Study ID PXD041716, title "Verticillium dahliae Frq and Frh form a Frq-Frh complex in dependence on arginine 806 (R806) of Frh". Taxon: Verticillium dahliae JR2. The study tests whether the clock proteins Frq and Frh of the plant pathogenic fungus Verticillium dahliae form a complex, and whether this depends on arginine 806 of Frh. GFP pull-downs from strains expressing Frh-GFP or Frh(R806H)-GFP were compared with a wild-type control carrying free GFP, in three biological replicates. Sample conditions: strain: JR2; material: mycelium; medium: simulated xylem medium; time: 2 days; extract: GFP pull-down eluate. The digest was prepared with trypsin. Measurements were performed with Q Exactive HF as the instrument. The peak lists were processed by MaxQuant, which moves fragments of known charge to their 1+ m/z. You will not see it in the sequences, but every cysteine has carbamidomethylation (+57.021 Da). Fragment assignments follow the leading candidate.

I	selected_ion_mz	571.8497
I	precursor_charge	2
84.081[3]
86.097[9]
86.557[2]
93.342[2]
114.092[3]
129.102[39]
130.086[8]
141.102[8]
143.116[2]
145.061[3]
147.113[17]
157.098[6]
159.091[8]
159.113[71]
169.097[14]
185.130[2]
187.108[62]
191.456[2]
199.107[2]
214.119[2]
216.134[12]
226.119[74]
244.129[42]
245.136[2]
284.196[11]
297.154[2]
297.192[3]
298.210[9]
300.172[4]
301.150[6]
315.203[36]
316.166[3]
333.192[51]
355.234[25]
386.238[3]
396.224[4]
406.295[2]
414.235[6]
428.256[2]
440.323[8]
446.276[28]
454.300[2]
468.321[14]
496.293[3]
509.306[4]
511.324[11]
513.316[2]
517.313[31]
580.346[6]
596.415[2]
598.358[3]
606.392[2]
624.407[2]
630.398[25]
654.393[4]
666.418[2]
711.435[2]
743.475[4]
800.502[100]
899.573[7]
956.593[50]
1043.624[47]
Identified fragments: K-NH3 immonium at 84.081, L/I immonium at 86.097, y1-H2O+ at 129.102, y1-NH3+ at 130.086, int SG at 145.061, y1+ at 147.113, int GV at 157.098, W immonium at 159.091, a2+ at 159.113, b2-H2O+ at 169.097, int LA at 185.130, b2+ at 187.108, int GVG at 214.119, a3+ at 216.134, b3-H2O+ at 226.119, b3+ at 244.129, int GLL at 284.196, int LLA at 298.210, int LW at 300.172, int SGVG at 301.150, y2-NH3+ at 316.166, y2+ at 333.192, int GLLA at 355.234, y3+ at 446.276, y10-H2O++ at 513.316, y4+ at 517.313, y5+ at 630.398, y6+ at 743.475, y7+ at 800.502, y8+ at 899.573, y9+ at 956.593, y10+ at 1043.624
Match: VSGVGLLALWK
Assignment confidence: high
Modified residues: none; Theoretical neutral mass: 1141.6859 Da; Precursor error: -0.9 ppm; Explained intensity: 84%; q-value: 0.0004; Measured neutral mass: 1141.685 Da